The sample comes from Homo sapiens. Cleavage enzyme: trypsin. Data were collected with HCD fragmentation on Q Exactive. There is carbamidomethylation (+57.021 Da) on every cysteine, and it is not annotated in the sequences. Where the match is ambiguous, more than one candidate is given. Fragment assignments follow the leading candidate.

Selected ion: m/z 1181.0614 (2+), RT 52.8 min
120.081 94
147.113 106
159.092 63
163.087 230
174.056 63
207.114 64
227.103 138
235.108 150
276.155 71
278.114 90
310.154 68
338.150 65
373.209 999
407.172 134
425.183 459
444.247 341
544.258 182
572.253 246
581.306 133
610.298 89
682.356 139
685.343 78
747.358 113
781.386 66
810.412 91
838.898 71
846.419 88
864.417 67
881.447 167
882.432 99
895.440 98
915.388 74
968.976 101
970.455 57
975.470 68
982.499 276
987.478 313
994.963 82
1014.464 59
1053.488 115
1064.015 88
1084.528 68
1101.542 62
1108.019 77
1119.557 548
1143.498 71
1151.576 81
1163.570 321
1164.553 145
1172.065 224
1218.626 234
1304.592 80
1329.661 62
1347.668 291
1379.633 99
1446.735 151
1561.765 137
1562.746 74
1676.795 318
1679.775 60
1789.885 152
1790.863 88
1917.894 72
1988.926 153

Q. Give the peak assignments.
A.
120.081,imm(F)
147.113,y1
159.092,imm(W)
207.114,a2
227.103,int PE
235.108,b2
276.155,y2
278.114,int SW(kyn)
310.154,int HTA
338.150,int W(kyn)F
373.209,y3
407.172,b3-H2O
425.183,b3
444.247,y4
544.258,a4
572.253,b4
581.306,y5
682.356,y6
685.343,b5
781.386,y14++
810.412,y7
838.898,y15++
864.417,y8-NH3
881.447,y8
895.440,y16++
915.388,b7
968.976,y17++
982.499,y9
994.963,b17++
1014.464,b8
1064.015,y18++
1101.542,y10-H2O
1108.019,b19++
1119.557,y10
1143.498,b9
1172.065,prec-H2O++
1218.626,y11
1329.661,y12-H2O
1347.668,y12
1379.633,b11
1446.735,y13
1561.765,y14
1676.795,y15
1679.775,b14
1789.885,y16
1917.894,b16
1988.926,b17

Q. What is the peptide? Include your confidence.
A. FSW(kyn)FIDDVEVHTAQTHAPEK
Confidence: 0.90

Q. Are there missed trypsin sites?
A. No missed cleavages.

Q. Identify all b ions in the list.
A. b2, b3, b4, b5, b7, b8, b9, b11, b14, b16, b17 and b19.

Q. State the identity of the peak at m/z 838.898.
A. It is y15++ at m/z 838.898: the last 15 residues (DDVEVHTAQTHAPEK), charge 2+.